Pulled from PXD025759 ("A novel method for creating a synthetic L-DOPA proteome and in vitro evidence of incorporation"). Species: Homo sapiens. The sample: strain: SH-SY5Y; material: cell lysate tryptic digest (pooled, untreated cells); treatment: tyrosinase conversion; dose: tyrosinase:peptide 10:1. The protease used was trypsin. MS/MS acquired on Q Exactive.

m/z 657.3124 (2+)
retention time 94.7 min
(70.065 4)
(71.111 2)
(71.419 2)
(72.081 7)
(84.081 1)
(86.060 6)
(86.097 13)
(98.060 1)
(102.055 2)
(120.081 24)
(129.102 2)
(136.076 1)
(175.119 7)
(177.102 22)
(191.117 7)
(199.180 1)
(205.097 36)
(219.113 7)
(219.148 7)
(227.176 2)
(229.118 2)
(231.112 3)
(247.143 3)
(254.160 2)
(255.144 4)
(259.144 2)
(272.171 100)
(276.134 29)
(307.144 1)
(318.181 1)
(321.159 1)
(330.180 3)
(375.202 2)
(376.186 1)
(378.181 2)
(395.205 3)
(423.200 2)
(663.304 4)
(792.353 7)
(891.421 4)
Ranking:
* GFAFVEFEDPR (99%)
PTMs: none; Formula: C62H84N14O18; Backbone bonds with an ion: 7 of 10; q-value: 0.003; Neutral mass: 1312.610 Da; Cleavage: one end was not made by the enzyme
Ions assigned: 175.12 -> y1 +R | 272.17 -> y2 +P | 663.30 -> y5 +FED | 792.35 -> y6 +E | 891.42 -> y7 +V | 205.10 -> b2 +GF | 276.13 -> b3 +A | 423.20 -> b4 +F | 254.16 -> y2-H2O | 255.14 -> y2-NH3 | 177.10 -> a2 | 395.21 -> a4 | 191.12 -> internal FA-CO | 219.11 -> internal FA | 219.15 -> internal FV-CO | 229.12 -> internal VE | 247.14 -> internal FV | 318.18 -> internal AFV | 376.19 -> internal FVE | 70.07 -> immonium P | 72.08 -> immonium V | 102.06 -> immonium E | 120.08 -> immonium F